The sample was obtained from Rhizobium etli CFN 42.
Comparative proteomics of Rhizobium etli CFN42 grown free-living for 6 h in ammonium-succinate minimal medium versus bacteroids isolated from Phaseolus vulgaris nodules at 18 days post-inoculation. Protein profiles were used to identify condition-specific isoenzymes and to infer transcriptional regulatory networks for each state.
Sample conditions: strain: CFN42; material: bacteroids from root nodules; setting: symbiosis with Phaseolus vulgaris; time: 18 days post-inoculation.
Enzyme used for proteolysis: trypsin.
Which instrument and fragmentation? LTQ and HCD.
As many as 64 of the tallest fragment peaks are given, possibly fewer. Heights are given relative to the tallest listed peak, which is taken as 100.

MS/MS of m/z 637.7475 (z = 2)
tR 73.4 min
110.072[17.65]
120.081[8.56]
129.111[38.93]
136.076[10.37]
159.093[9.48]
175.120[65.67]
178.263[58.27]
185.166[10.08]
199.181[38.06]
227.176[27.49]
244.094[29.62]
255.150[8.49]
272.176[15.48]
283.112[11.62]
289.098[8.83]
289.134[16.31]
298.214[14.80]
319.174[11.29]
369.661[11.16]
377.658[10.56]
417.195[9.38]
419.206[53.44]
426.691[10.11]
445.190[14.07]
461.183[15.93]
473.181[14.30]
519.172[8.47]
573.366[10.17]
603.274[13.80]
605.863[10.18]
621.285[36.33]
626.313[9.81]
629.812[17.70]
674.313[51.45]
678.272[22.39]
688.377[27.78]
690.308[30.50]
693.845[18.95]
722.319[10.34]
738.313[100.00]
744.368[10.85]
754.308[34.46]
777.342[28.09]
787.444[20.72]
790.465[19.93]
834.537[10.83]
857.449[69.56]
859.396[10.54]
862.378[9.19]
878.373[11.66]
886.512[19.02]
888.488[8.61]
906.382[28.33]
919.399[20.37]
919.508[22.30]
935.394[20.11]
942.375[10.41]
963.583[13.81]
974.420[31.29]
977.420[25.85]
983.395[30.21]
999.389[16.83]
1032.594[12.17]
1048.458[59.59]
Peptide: SGMGGM[Oxidation]PM[Oxidation]MGMR
Estimated probability: 0.45
Alternatives: SGMGGM[Oxidation]PMM[Oxidation]GMR (confidence 0.30); SGMGGM[Oxidation]PMMGM[Oxidation]R (confidence 0.10)
Source protein: Hypothetical conserved protein (RHE_PE00236, Q2K0M7) | Residues: 75-86 | Species: Rhizobium etli | Measured neutral mass: 1273.480 Da
Peaks accounted for for the first candidate: 175.120 (y1), 289.134 (y2-NH3), 369.661 (y6++), 473.181 (b6-CH4SO), 519.172 (b6-H2O), 674.313 (y6-CH4SO), 738.313 (y6), 878.373 (y8-CH4SO), 935.394 (y9-CH4SO), 942.375 (y8), 999.389 (y9)